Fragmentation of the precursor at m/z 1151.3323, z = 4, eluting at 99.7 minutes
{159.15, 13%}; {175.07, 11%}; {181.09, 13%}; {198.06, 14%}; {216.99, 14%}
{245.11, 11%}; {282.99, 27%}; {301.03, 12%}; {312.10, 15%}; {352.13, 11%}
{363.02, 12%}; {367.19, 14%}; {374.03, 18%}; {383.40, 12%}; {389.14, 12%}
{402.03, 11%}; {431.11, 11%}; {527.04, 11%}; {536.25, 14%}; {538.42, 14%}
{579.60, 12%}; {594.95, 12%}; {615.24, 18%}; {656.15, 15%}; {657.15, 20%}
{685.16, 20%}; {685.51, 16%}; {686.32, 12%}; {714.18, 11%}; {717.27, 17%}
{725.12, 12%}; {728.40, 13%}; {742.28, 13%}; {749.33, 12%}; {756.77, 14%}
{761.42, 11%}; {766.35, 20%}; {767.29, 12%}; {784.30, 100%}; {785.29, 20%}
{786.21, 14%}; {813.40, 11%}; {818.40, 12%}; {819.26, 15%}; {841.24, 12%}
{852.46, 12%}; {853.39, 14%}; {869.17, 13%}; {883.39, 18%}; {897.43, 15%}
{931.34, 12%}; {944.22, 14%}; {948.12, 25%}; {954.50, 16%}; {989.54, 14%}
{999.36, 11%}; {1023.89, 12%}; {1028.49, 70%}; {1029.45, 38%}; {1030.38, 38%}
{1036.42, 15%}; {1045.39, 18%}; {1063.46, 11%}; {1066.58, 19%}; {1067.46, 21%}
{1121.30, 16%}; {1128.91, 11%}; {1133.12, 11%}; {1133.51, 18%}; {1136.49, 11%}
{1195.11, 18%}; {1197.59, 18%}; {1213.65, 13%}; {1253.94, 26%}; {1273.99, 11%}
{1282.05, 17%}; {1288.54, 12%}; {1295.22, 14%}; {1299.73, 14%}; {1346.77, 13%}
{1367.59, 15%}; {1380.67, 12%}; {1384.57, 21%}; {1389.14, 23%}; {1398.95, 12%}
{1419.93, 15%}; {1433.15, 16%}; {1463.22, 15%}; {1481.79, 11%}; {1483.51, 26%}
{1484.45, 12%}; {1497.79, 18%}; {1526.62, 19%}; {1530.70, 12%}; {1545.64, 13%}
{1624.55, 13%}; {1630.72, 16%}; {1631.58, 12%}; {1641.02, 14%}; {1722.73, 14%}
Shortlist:
1) LHTDAFVPGQPFE(cam)LQFLVLENEYQVFVNNKPIC(cam)QFAHR 0.50
2) LHTDAFVPGQPFELQFLVLENE(cam)YQVFVNNKPIC(cam)QFAHR 0.15
3) LHTDAFVPGQPFELQFLVLE(cam)NEYQVFVNNKPIC(cam)QFAHR 0.15
The doubt is over which residue is modified.
Fragment annotation for the first candidate: 175.07 y(1) | 312.10 y(2) | 818.40 y(6) | 931.34 y(7) | 1028.49 y(8) | 1384.57 y(11) | 1483.51 y(12) | 1630.72 y(13) | 1433.15 y(23)²⁺ | 352.13 b(3) | 685.16 b(6) | 784.30 b(7) | 1066.58 b(10) | 1367.59 y(11)-NH3 | 1030.38 y(25)-H2O³⁺ | 766.35 b(7)-H2O | 767.29 b(7)-H2O 13C | 785.29 b(7) 13C | 1029.45 y(8) 13C | 1484.45 y(12) 13C | 1631.58 y(13) 13C

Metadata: The protease here was trypsin. The data were collected using HCD fragmentation. Fragment m/z values are accurate only to about 0.5.